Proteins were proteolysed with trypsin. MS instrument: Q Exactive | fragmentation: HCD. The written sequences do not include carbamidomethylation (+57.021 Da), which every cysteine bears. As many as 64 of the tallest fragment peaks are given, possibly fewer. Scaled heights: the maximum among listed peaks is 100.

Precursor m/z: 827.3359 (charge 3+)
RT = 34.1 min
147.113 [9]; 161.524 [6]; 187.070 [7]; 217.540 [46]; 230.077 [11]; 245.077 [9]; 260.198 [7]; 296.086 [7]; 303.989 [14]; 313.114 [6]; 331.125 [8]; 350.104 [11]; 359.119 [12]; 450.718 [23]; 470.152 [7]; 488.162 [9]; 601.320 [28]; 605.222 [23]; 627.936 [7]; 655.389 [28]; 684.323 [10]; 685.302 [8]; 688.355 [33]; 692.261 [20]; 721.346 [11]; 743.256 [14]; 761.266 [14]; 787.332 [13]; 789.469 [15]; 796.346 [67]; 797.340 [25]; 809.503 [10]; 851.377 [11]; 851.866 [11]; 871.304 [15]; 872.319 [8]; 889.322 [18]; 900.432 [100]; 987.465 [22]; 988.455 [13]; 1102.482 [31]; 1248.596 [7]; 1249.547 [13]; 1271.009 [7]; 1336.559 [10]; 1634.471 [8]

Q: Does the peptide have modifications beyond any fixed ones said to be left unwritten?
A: Yes. Modification(s): oxidation on M14.

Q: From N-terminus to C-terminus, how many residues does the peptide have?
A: Residues: 24.

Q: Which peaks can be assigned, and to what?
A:
147.113: y1 +K
260.198: y2 +L
601.320: y5 +PDE
688.355: y6 +S
900.432: y8 +PD
450.718: y8^2
987.465: y9 +S
1102.482: y10 +D
1249.547: y11 +M(+15.99)
1336.559: y12 +S
796.346: y15^2 +PSA
230.077: b3 +GGD
359.119: b4 +E
488.162: b5 +E
761.266: b8 +SGE
889.322: b9 +Q
787.332: y15-H2O^2
851.377: y16-H2O^2
851.866: y16-NH3^2
470.152: b5-H2O
743.256: b8-H2O
871.304: b9-H2O
331.125: a4
187.070: int(GE)
245.077: int(DE)
350.104: int(SM(+15.99)D)
605.222: int(PSASM(+15.99)D)

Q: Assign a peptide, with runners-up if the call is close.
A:
#1 GGDEESGEQPSASM(+15.99)DSPDSPDELK (confident, 99%)

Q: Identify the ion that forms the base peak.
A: m/z 900.432 = y8; the last 8 residues (PDSPDELK), charge 1+.

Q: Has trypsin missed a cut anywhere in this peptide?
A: No missed sites.

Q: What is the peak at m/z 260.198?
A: m/z 260.198 represents y2, namely the last 2 residues (LK), charge 1+.